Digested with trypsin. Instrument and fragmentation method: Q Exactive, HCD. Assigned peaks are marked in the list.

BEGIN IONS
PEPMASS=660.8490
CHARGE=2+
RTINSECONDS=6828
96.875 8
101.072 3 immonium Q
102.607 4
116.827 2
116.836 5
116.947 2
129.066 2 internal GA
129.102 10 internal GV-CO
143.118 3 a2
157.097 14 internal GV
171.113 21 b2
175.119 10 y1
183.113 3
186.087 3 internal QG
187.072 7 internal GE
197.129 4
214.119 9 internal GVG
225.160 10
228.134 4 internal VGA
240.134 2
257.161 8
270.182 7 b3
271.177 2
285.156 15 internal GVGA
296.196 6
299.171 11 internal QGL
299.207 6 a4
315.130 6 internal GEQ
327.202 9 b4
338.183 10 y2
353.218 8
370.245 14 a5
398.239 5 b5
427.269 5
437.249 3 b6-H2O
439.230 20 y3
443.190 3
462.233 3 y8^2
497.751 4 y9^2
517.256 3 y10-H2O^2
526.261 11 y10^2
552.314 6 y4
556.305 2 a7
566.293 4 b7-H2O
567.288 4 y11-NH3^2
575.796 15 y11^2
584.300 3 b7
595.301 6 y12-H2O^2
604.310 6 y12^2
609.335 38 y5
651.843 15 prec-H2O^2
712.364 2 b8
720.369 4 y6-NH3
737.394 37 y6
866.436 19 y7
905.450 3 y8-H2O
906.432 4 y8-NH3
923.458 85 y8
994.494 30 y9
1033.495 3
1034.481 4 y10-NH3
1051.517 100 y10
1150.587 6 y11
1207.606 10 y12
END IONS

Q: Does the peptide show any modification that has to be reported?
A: No modification to report.

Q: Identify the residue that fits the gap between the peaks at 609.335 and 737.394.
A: It works out to 128.059, which fits glutamine (Q) (residue mass 128.059).

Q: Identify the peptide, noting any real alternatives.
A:
  LGVGAGEQGLTYR [99%]